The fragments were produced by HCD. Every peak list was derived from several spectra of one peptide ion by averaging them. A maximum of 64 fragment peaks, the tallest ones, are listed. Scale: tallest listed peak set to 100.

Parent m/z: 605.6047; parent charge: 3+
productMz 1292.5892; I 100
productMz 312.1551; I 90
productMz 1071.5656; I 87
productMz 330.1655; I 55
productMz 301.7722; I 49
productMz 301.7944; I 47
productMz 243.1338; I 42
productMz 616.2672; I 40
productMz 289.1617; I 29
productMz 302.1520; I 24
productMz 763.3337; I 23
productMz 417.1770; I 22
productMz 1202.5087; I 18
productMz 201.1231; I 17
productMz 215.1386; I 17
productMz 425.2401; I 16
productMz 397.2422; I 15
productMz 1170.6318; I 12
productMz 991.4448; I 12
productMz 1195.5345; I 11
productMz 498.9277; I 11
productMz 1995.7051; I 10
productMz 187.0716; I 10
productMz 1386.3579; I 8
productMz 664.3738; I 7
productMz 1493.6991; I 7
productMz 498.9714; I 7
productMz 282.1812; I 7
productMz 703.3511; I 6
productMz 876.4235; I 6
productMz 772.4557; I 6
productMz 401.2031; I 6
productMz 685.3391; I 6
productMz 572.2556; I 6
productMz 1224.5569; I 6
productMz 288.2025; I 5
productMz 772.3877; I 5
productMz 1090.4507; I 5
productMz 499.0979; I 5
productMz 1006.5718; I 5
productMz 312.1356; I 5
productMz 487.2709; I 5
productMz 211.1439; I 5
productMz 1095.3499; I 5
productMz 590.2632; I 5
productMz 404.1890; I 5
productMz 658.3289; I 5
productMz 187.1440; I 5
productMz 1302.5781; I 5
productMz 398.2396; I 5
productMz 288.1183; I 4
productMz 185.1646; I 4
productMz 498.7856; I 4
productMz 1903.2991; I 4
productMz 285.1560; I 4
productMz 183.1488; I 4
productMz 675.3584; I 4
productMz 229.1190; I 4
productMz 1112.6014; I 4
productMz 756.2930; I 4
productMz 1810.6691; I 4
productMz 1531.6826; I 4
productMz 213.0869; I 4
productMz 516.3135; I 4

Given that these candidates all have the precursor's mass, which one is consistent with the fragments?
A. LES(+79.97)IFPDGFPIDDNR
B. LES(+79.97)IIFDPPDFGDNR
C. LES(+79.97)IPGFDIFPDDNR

Answer: C

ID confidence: firm
Assignments:
183.1488: int. IP-CO
201.1231: int. DI-CO
211.1439: int. IP
213.0869: int. PD
215.1386: a2
229.1190: int. DI
243.1338: b2
289.1617: y2
302.1520: int. PGF
312.1551: b3-H3PO4
404.1890: y3
417.1770: int. PGFD
425.2401: b4-H3PO4
616.2672: y5
763.3337: y6
876.4235: y7
991.4448: y8
1195.5345: y10
1292.5892: y11